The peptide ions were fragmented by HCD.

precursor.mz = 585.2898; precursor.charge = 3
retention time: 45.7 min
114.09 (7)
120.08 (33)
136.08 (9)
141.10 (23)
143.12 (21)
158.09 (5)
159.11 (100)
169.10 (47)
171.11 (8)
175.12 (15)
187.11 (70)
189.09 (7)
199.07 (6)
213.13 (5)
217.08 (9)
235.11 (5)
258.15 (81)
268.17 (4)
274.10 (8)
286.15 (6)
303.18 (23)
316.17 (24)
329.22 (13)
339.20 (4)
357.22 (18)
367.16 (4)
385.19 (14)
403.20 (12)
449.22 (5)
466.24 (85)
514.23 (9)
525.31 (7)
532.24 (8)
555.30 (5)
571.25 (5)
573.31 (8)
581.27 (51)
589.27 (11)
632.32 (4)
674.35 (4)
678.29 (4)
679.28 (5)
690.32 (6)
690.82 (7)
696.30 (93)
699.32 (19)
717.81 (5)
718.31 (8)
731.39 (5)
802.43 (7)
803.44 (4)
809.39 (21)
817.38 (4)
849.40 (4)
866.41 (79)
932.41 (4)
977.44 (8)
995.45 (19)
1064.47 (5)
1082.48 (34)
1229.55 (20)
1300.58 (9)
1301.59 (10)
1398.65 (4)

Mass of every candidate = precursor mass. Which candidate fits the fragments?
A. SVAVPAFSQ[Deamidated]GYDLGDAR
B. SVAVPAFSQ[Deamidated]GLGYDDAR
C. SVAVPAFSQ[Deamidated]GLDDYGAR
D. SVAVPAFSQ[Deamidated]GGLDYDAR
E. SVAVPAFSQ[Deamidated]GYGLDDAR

C. Number of matched b and y ions: 12 for A, 13 for B, 16 for C, 12 for D and 12 for E.

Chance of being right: 0.99
Peak identities:
159.11 → a(2)
696.30 → y(6)
466.24 → y(4)
258.15 → b(3)
866.41 → y(8)
187.11 → b(2)
581.27 → y(5)
169.10 → b(2)-H2O
1082.48 → y(10)
120.08 → immonium F
316.17 → internal PAF
303.18 → y(3)
143.12 → internal VA-CO
809.39 → y(7)
1229.55 → y(11)
699.32 → y(13) 2+
995.45 → y(9)
357.22 → b(4)
175.12 → y(1)
329.22 → a(4)
403.20 → internal PAFS
589.27 → internal PAFSQ[Deamidated]G
1301.59 → y(12) iso1
1300.58 → y(12)
217.08 → internal SQ[Deamidated]
136.08 → immonium Y
532.24 → internal PAFSQ[Deamidated]
274.10 → internal SQ[Deamidated]G
171.11 → internal VA
977.44 → y(9)-H2O
189.09 → internal SQ[Deamidated]-CO
525.31 → b(6)
690.82 → y(13)-H2O 2+ iso1
690.32 → y(13)-H2O 2+
286.15 → y(3)-NH3
199.07 → internal SQ[Deamidated]-H2O
1064.47 → y(10)-H2O
679.28 → y(6)-NH3
449.22 → y(4)-NH3
235.11 → internal FS
158.09 → y(1)-NH3
678.29 → y(6)-H2O
339.20 → b(4)-H2O
268.17 → internal AVP